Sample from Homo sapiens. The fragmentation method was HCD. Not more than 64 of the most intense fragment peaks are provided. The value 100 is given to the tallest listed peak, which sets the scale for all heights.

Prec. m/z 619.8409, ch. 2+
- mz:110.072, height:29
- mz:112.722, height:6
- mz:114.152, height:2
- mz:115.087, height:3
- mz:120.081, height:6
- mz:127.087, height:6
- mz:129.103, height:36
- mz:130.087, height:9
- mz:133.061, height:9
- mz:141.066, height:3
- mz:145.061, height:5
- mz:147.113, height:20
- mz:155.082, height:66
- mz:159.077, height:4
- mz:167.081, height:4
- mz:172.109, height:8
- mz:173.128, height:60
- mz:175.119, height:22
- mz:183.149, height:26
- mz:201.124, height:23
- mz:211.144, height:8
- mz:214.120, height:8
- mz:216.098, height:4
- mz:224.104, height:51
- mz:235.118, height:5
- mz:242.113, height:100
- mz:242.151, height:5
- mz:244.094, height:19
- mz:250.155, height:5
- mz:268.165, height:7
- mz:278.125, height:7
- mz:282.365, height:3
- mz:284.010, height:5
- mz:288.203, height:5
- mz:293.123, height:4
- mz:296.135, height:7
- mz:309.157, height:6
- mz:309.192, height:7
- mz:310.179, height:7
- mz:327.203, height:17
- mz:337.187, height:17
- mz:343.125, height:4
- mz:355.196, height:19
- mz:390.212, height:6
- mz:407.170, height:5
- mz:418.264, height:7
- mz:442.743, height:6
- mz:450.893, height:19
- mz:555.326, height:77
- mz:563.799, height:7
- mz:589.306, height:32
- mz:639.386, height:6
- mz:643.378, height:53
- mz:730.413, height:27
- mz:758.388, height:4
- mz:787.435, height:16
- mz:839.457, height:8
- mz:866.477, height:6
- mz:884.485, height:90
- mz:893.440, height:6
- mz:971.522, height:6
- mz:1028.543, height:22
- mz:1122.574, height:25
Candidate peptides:
1) LPGSPGSPGATGLK (prob. 99%)
PTMs: none
Molecular formula: C54H91N15O18
Theoretical neutral mass: 1237.6667 Da
Error: +0.5 ppm
Share of listed intensity explained: 50%
Bonds covered: 8 of 13
Organism: Homo sapiens
Peak annotations:
147.11,y1
418.26,y4
643.38,y7
730.41,y8
787.44,y9
884.49,y10
442.74,y10^2+
971.52,y11
1028.54,y12
211.14,b2
268.17,b3
355.20,b4
129.10,y1-H2O
130.09,y1-NH3
866.48,y10-H2O
250.16,b3-H2O
337.19,b4-H2O
183.15,a2
327.20,a4
224.10,internal PGS-H2O
242.11,internal PGS